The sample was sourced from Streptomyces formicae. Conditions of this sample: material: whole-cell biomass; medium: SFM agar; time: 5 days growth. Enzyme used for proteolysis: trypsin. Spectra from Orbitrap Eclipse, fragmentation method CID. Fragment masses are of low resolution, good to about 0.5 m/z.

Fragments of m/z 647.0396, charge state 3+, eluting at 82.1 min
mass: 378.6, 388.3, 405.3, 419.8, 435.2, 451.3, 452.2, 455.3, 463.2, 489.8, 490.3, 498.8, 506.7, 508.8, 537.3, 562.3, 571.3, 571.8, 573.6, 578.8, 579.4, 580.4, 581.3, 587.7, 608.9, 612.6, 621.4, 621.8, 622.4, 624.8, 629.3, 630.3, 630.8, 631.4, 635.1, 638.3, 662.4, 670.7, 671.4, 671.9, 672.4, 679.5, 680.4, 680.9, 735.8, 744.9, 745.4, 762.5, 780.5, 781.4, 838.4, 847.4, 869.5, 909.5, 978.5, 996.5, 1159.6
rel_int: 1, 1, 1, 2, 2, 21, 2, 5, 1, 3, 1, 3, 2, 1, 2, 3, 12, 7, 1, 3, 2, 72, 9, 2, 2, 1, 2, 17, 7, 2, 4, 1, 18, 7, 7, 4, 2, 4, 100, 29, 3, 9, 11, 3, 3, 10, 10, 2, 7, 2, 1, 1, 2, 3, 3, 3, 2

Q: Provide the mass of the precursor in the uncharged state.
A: The calculation (m/z − 1.00728) × 3 returns 1938.097 Da.

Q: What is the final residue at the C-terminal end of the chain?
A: That is lysine (K).

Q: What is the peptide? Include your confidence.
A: (+304.21)-TLTAFASYTVEK(+304.21) (0.99)

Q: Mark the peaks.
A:
671.4 → b10-H2O++
580.4 → y2
451.3 → y1
630.8 → b9++
621.8 → b9-H2O++
571.3 → b8-H2O++
680.4 → b10++
745.4 → b11++
679.5 → y3
581.3 → y2 iso1
780.5 → y4
455.3 → b6++
978.5 → b7-H2O
489.8 → b7-H2O++
909.5 → b6
498.8 → b7++
562.3 → y2-H2O
996.5 → b7
1159.6 → b8
781.4 → y4 iso1
452.2 → y1 iso1

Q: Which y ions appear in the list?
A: y1, y2, y3 and y4.

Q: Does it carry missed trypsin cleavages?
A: Zero missed sites.